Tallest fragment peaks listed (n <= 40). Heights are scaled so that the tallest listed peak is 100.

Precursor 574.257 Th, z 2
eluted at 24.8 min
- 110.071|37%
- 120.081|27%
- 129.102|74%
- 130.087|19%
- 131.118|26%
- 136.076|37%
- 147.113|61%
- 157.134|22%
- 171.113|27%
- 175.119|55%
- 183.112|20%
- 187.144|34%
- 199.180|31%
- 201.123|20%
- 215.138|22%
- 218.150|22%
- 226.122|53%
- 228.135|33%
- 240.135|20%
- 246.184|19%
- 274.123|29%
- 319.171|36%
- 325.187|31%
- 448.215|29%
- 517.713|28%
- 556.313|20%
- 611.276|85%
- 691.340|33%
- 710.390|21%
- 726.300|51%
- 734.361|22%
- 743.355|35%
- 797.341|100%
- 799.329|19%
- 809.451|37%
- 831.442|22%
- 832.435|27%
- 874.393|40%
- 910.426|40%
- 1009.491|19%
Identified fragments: 147.113 is y1 | 218.150 is y2 | 743.355 is y7 | 874.393 is y8 | 517.713 is y9²⁺ | 274.123 is b2 | 799.329 is b7 | 129.102 is y1-H2O | 130.087 is y1-NH3 | 201.123 is y2-NH3 | 110.071 is imm. H
Putative peptide: LC[+57.0215]MGHAEMAK (confidence 0.99)
PTMs: carbamidomethylation on C2; Bonds covered: 6 of 9; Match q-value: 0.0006; Organism: Bos taurus; Neutral mass: 1146.499 Da; Order not shown by the fragments: G4-E7

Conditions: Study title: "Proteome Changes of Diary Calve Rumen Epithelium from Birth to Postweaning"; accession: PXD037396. The sample analysed here came from Bos taurus. Recorded for this sample: strain: Holstein; material: rumen epithelium. The digestion used trypsin. MS instrument: Q Exactive HF | fragmentation: HCD.